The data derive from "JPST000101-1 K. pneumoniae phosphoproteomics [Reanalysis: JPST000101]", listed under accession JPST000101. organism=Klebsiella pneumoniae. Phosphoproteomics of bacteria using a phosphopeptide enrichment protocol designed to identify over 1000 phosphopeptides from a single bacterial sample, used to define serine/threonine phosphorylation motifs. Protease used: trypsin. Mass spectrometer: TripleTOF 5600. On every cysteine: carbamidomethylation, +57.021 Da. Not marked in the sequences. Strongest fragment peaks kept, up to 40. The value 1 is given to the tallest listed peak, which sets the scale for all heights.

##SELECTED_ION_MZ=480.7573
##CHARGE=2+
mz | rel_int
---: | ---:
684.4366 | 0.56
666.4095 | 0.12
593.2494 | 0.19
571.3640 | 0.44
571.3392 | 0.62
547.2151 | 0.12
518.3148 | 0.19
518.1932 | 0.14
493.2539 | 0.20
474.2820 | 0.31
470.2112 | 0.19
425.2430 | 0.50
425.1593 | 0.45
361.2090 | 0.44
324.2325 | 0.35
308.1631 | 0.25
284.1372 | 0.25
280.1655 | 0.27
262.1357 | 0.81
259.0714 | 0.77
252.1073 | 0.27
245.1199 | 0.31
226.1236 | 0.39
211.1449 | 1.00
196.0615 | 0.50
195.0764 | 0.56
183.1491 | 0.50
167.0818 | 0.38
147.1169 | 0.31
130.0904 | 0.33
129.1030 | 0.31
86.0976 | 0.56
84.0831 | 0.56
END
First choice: EM(ox)LPIVDK
P(correct): 50%
Other candidates: EM(ox)LPLVDK [50%]
The I/L forms fit the peaks equally well.
Peak identities, taking the likeliest candidate: 86.0976 is imm L/I, 129.1030 is y1-H2O+, 259.0714 is b2-H2O+, 262.1357 is y2+, 361.2090 is y3+, 425.2430 is int PIVD, 571.3392 is y5+, 666.4095 is y6-H2O+, 684.4366 is y6+